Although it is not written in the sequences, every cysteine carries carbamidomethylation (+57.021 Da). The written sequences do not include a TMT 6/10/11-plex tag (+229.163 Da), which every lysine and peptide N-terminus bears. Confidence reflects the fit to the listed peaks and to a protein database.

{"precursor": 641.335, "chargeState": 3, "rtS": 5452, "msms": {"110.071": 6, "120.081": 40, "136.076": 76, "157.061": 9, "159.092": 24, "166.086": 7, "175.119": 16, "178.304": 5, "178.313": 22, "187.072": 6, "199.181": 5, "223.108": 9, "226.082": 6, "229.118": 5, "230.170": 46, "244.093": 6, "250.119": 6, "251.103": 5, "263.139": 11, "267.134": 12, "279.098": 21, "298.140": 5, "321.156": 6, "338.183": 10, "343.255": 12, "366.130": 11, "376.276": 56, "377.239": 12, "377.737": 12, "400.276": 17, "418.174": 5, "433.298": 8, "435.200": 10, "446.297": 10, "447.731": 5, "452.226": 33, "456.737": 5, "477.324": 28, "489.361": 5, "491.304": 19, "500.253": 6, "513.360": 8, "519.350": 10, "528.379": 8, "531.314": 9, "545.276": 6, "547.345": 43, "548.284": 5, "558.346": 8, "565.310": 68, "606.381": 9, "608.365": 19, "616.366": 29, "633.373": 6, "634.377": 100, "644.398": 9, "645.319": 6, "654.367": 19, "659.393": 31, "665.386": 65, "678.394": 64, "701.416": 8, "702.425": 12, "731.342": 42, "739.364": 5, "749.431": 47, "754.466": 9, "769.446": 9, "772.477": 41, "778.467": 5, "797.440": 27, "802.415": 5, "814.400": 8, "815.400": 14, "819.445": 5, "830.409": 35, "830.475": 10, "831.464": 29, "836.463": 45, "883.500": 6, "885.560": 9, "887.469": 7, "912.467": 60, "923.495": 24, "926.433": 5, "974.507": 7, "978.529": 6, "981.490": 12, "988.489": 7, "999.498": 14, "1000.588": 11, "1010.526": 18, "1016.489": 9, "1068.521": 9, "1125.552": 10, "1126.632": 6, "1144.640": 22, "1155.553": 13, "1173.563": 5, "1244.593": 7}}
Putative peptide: IGFSYDSSSALLNYR (confidence 0.99)
Modified residues: only the fixed ones; Formula: C84[13C]4H133N20[15N]O27; Calculated mass: 1920.9784 Da; Share of listed intensity explained: 53%; Neutral mass: 1920.983 Da; Order taken from the database: none
Ion assignments: b4 at 634.38; immonium Y at 136.08; y4 at 565.31; y5 at 678.39; b6 at 912.47; y6 at 749.43; intact tag at 230.17; y7 at 836.46; b3 at 547.35; immonium F at 120.08; y3 at 452.23; b4-H2O at 616.37; b5 at 797.44; y8 at 923.50; int(YD) at 279.10; y9 at 1010.53; b2 at 400.28; y1 at 175.12; b7 at 999.50; b9-H2O at 1155.55; b7-H2O at 981.49; b1 at 343.26; int(SYD) at 366.13; y10 at 1125.55; y2 at 338.18; a3 at 519.35; y3-NH3 at 435.20; a4 at 606.38; a5 at 769.45; b8-H2O at 1068.52; int(SY-CO) at 223.11; b10 at 1244.59; y2-NH3 at 321.16; int(SY) at 251.10; b9 at 1173.56; y4-NH3 at 548.28
Likely also present: FPGIGEFQCYDK, charge 3, m/z 640.33; its peaks: y1 at 376.28; y2 at 491.30; b3 at 531.31; b4 at 644.40; y3 at 654.37; b5 at 701.42; y4 at 814.40

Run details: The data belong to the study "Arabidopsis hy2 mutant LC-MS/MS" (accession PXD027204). Biological source: Arabidopsis thaliana. Recorded for this sample: strain: Col-4; material: seedlings; genotype: wild type; medium: half-strength Murashige and Skoog, 1% sucrose, agar; fraction: 5. The protease used was trypsin. Instrument: Orbitrap Fusion Lumos, HCD.